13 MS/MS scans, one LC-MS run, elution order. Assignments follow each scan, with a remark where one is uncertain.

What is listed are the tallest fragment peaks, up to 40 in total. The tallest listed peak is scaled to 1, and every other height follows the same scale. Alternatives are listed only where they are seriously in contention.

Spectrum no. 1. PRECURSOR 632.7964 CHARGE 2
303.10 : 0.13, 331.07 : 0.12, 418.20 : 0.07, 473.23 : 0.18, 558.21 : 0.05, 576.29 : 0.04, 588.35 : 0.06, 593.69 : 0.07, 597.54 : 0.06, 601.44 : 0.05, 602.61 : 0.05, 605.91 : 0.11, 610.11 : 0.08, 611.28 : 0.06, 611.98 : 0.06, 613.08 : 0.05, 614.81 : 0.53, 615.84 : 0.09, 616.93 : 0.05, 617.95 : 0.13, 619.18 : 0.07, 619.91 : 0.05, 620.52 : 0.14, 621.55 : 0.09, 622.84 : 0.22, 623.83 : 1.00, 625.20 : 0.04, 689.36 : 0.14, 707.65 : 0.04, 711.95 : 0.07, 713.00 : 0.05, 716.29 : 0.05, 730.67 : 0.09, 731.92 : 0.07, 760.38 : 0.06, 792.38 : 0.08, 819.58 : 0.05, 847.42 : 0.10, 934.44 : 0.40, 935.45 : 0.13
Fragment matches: 473.23: y4 | 588.35: y5 | 689.36: y6 | 760.38: y7 | 847.42: y8 | 934.44: y9 | 331.07: b2 | 418.20: b3 | 576.29: b5 | 792.38: b7 | 558.21: b5-H2O | 303.10: a2 | 623.83: precursor-H2O^2+ | 935.45: y9 isotope
Sequence: (+57.02)-C(+57.02)LSSATDPQTK [leaning]
Measured neutral mass: 1263.578 Da

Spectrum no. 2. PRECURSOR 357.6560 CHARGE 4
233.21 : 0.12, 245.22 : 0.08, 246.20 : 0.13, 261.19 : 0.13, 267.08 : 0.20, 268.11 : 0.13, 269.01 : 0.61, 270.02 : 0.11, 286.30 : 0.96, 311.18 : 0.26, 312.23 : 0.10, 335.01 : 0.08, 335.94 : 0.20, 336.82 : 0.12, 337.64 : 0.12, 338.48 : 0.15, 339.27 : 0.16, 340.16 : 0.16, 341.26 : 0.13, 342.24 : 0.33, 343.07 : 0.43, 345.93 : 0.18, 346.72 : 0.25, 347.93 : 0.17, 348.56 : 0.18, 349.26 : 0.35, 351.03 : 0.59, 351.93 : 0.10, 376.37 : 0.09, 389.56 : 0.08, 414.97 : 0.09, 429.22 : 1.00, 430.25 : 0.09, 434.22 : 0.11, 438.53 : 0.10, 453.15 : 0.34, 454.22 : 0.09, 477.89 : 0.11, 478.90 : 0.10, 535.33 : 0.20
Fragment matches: 246.20: y2 | 286.30: y5^2+ | 429.22: b6^2+ | 477.89: b7^2+ | 535.33: b8^2+ or b4-H2O
Sequence: NFYQEHPDLAR plus a calcium ion in place of two protons (+37.947 Da), site not determined [fairly confident]
From protein: Probable ATP-dependent RNA helicase DDX5 (Ddx5, A0A8I6G4Y3)
Measured neutral mass: 1426.595 Da

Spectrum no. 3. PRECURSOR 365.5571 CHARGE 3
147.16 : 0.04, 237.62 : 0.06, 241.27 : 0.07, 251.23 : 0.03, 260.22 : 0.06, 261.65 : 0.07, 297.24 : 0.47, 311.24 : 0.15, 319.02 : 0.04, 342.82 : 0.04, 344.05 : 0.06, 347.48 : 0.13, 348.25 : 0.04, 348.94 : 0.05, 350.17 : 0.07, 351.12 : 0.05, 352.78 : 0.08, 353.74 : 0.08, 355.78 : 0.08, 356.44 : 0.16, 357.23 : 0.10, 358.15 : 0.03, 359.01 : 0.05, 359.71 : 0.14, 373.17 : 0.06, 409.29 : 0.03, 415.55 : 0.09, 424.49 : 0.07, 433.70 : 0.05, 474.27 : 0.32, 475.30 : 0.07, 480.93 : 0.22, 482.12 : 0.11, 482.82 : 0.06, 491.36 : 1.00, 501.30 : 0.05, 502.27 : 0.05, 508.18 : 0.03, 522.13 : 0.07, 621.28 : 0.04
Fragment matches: 147.16: y1 | 260.22: y2 | 373.17: y3 | 474.27: y4 | 237.62: y4^2+ | 433.70: y7^2+ | 491.36: y8^2+ | 522.13: b4 | 261.65: b4^2+ | 621.28: b5 | 311.24: b5^2+ | 359.71: precursor-H2O^3+ | 475.30: y4 isotope
Sequence: LDH(+57.02)VVTIIK [tentative]
Measured neutral mass: 1093.649 Da

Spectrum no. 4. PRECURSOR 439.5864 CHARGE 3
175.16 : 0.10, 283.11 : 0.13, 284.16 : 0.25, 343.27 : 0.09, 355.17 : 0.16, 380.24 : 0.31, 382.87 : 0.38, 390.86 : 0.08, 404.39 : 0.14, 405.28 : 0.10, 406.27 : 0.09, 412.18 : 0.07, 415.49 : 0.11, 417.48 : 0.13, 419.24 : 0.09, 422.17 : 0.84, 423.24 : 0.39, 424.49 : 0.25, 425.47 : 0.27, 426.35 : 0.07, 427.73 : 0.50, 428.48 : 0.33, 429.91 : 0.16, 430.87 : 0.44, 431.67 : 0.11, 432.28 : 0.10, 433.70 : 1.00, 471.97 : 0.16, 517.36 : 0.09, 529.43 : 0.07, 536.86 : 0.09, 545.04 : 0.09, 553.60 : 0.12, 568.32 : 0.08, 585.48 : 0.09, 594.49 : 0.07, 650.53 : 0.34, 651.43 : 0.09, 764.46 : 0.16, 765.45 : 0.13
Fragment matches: 764.46: y6 | 382.87: y6^2+ | 553.60: b5 | 529.43: b9^2+ | 433.70: precursor-H2O^3+
Sequence: RILGLLDTHLK + a potassium ion in place of a proton (+37.956 Da) (site open) [tentative]
Measured neutral mass: 1315.737 Da

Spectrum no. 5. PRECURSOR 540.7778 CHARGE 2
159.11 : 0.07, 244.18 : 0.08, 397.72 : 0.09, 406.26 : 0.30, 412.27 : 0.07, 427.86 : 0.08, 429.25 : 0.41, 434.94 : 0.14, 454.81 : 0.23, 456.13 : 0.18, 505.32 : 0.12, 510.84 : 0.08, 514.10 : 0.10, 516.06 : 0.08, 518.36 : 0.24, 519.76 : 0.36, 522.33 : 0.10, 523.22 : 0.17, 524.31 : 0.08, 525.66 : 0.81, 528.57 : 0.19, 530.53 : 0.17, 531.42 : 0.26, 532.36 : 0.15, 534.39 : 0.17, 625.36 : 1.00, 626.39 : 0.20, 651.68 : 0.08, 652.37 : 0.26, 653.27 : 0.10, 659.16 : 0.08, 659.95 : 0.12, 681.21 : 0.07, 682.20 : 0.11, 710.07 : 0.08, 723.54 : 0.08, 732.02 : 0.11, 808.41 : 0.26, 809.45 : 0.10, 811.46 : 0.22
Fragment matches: 429.25: y4 | 625.36: y6 | 811.46: y7 | 406.26: y7^2+ | 454.81: y8^2+ | 456.13: b3 | 652.37: b5 | 412.27: y4-NH3 | 159.11: imm. W | 626.39: y6 isotope | 653.27: b5 isotope
Sequence: (+57.02)-DPWPVPQGK [leaning] or D(+57.02)PWPVPQGK [doubtful]
From protein: Protein transport protein SEC23 (Sec23a, F7F6X6)
Measured neutral mass: 1079.541 Da

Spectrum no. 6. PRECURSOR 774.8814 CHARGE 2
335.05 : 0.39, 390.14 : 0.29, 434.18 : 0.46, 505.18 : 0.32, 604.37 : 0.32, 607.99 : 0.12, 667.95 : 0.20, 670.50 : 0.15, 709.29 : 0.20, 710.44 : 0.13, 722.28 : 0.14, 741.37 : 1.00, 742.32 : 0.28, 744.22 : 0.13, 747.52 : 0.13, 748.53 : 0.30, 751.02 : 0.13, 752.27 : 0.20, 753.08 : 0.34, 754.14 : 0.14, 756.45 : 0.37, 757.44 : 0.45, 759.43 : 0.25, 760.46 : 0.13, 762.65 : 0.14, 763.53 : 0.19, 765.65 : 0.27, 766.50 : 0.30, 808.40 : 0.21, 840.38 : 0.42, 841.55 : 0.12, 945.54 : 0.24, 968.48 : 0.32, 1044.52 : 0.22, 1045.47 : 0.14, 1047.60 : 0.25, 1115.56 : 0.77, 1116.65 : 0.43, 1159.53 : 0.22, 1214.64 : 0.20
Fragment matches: 390.14: y3 | 505.18: y4 | 604.37: y5 | 741.37: y6 | 840.38: y7 | 968.48: y8 | 1115.56: y9 | 1214.64: y10 | 607.99: y10^2+ | 335.05: b2 | 434.18: b3 | 709.29: b5 | 808.40: b6 | 945.54: b7 | 1044.52: b8 | 1159.53: b9 | 742.32: y6 isotope | 841.55: y7 isotope | 1045.47: b8 isotope | 1116.65: y9 isotope
Sequence: (+57.02)-YNVFQVHVDSQR [leaning]
Measured neutral mass: 1547.748 Da

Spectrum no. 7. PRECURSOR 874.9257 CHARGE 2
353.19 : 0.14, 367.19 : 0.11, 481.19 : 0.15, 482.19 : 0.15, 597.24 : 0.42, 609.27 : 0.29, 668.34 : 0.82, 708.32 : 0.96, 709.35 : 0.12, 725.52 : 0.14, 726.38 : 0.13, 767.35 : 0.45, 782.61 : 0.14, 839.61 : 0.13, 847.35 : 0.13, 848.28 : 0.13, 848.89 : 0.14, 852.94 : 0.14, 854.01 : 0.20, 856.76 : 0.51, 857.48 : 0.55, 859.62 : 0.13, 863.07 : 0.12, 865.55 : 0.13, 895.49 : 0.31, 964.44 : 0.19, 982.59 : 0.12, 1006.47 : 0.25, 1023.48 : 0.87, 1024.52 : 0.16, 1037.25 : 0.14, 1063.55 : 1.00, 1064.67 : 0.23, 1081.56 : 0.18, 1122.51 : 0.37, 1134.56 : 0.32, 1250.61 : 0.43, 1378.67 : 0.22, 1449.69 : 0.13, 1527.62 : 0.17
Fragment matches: 367.19: y3 | 597.24: y5 | 668.34: y6 | 767.35: y7 | 895.49: y8 | 1023.48: y9 | 1122.51: y10 | 1250.61: y11 | 1378.67: y12 | 1449.69: y13 | 725.52: y13^2+ | 726.38: b6 | 982.59: b8 | 1081.56: b9 | 1006.47: y9-NH3 | 353.19: b3-H2O | 481.19: b4-H2O | 609.27: b5-H2O | 708.32: b6-H2O | 964.44: b8-H2O | 1063.55: b9-H2O | 1134.56: b10-H2O | 1527.62: b13-H2O | 482.19: y4 or b4-NH3 | 1024.52: y9 isotope | 1064.67: b9-H2O isotope
Sequence: E(+57.02)LAQQVQQVADDYGK [tentative] or (+57.02)-ELAQQVQQVADDYGK [doubtful]
Measured neutral mass: 1747.837 Da

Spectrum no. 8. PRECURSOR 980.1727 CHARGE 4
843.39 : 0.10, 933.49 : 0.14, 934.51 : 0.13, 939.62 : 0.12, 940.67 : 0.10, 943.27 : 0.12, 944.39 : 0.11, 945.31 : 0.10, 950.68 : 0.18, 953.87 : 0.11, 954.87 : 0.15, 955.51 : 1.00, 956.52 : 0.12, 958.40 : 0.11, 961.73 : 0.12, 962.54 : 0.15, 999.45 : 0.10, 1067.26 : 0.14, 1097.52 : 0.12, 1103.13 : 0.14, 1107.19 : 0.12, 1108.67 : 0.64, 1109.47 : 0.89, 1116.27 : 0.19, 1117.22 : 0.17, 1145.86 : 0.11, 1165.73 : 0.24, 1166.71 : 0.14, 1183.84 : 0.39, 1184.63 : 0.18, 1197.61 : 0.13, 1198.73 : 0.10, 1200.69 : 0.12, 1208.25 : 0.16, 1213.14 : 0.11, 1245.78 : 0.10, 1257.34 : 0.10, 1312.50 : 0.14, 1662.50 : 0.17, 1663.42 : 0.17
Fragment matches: nothing assigned
Sequence: no peptide assigned
Measured neutral mass: 3916.662 Da

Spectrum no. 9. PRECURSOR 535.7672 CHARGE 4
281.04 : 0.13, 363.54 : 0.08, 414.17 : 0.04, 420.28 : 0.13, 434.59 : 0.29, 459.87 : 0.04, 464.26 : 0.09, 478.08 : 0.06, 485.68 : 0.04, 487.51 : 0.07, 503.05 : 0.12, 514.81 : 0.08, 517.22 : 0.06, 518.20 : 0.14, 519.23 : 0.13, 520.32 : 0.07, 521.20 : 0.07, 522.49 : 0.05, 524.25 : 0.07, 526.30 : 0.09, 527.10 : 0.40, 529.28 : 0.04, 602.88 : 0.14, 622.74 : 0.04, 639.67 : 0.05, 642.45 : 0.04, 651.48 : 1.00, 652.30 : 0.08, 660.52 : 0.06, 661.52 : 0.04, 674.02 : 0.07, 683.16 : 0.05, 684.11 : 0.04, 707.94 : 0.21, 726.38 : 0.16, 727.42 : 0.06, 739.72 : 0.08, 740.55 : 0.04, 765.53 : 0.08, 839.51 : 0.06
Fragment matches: 602.88: y9^2+ | 651.48: y10^2+ | 434.59: y10^3+ | 707.94: y11^2+ | 765.53: y12^2+ | 464.26: b4 | 726.38: b6 | 839.51: b7 | 420.28: b7^2+ | 727.42: b6 isotope
Sequence: HVINFDLPSDIEEYVH(+57.02)R [doubtful] or HVINFDLPSDIEE(+57.02)YVHR [doubtful] or HVINFDLPSDIE(+57.02)EYVHR [doubtful] or HVINFDLPSD(+57.02)IEEYVHR [doubtful]
Measured neutral mass: 2139.040 Da

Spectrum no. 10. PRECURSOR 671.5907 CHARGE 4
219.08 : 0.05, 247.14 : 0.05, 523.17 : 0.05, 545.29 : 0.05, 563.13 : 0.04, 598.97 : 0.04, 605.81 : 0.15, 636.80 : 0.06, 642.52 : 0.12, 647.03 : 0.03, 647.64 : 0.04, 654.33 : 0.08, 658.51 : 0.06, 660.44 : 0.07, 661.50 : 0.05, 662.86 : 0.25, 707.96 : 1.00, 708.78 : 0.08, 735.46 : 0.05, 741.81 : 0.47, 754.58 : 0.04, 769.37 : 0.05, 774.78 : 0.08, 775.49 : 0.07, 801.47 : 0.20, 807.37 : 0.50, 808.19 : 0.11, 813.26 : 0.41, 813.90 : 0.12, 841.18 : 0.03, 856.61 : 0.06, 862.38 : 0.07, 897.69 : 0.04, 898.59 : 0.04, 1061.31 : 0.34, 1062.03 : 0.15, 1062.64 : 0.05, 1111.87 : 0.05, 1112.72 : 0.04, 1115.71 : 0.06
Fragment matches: 658.51: y11^2+ | 841.18: y14^2+ | 897.69: y15^2+ | 598.97: y15^3+ | 1061.31: y18^2+ | 707.96: y18^3+ | 741.81: y19^3+ | 813.26: y21^3+ | 247.14: b2 | 660.44: b6 | 775.49: b7 | 545.29: b5-H2O | 642.52: b6-H2O | 219.08: a2 | 807.37: y21-H2O^3+ or y7-H2O
Sequence: VFNTTPDDLDLHVIYDVSH(+57.02)NIAK [doubtful] or VFNTTPDDLDLH(+57.02)VIYDVSHNIAK [doubtful] or VFNTTPDDLDLHVIYD(+57.02)VSHNIAK [doubtful]
Measured neutral mass: 2682.334 Da

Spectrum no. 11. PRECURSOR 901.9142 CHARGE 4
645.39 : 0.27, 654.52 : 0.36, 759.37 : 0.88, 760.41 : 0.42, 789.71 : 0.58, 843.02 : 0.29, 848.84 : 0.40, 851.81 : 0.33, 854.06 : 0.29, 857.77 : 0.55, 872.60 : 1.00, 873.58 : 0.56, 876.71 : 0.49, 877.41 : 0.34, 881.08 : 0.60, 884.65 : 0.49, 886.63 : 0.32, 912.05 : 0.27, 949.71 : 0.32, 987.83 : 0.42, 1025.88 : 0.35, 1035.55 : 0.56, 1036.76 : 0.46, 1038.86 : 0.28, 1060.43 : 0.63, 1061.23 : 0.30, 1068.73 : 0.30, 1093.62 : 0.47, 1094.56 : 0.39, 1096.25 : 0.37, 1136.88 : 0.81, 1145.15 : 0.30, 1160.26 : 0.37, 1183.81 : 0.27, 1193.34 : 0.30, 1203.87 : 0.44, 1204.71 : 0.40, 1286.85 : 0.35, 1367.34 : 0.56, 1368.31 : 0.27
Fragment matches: 645.39: y5 | 759.37: y6 | 872.60: y7 | 1035.55: y8 | 1038.86: y16^2+ | 1096.25: y17^2+ | 1160.26: y18^2+ | 1203.87: y19^2+ | 886.63: b8 | 1286.85: b12 | 1068.73: b19^2+ | 1367.34: b23^2+ | 1183.81: b21-H2O^2+ | 760.41: y6 isotope | 873.58: y7 isotope
Sequence: TPEVTC(+57.02)VVVDVSQDDPEVQFTWYINNEQVR + a potassium ion in place of a proton (+37.956 Da) (site open) [tentative]
Measured neutral mass: 3603.628 Da

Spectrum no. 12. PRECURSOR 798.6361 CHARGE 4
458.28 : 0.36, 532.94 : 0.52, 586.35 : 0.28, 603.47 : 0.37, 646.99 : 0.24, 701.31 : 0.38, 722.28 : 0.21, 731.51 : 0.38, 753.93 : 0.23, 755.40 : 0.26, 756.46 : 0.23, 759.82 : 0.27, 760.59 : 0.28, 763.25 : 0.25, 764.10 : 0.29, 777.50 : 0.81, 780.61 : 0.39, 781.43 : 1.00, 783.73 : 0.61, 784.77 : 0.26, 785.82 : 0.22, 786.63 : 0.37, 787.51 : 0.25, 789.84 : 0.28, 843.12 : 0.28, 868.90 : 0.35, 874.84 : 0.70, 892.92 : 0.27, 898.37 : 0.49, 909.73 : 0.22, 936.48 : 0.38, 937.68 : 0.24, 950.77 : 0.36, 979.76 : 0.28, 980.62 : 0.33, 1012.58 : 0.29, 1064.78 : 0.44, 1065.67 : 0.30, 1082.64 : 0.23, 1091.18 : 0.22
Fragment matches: 458.28: y3 | 586.35: y4 | 701.31: y5 | 532.94: y8^2+ | 753.93: y12^2+ | 898.37: y24^3+ | 936.48: y25^3+ | 1012.58: y27^3+ | 759.82: b16^2+ | 892.92: b18^2+ | 646.99: b14^2+ or y10^2+ | 950.77: y15^2+ or b19^2+ | 1064.78: b21^2+ or y8
Sequence: GVDLDAPGSINGVPLLEVDLDSFEDKPWR with a calcium ion in place of two protons (+37.947 Da); the site is not settled [tentative]
Measured neutral mass: 3190.515 Da

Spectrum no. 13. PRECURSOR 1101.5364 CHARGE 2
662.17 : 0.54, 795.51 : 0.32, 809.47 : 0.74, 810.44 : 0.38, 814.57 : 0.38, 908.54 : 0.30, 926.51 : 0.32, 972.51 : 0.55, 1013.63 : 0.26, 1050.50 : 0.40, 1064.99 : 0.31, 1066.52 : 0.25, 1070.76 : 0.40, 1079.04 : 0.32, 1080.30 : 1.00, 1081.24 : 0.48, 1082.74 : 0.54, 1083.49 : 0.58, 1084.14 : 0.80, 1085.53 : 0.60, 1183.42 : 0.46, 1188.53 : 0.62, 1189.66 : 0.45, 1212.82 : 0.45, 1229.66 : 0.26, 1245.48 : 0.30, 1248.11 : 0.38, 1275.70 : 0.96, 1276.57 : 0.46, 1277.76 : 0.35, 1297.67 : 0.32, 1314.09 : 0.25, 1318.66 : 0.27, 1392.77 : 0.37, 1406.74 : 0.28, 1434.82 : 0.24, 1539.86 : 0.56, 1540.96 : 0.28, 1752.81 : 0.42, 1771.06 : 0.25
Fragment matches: 809.47: y6 | 972.51: y7 | 1188.53: y9 | 1275.70: y10 | 926.51: b8 | 1013.63: b9 | 1229.66: b11 | 1392.77: b12 | 1539.86: b13 | 795.51: b7-H2O | 908.54: b8-H2O | 810.44: y6 isotope | 1189.66: y9 isotope | 1276.57: y10 isotope | 1540.96: b13 isotope
Sequence: ALTVWELISSEYFTEEQR via the M+1 peak [leaning] or ALTVWELISSEYFTEEQ(+0.98)R [doubtful]
Measured neutral mass: 2201.058 Da (M+1 peak)

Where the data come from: The biological source of the sample is Rattus norvegicus. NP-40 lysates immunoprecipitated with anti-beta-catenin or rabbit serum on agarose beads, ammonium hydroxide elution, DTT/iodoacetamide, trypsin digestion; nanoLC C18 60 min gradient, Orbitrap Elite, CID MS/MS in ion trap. Experimental condition: strain: A10 (ATCC CRL-1476); material: aortic vascular smooth muscle cells; medium: high glucose DMEM with 10% fetal bovine serum; treatment: rabbit serum control pull-down; extract: immunoprecipitate eluate. Protease for the digest: trypsin. The instrument in this experiment was LTQ Orbitrap Elite; ions were fragmented by CID. Fragment masses are of low resolution, good to about 0.5 m/z.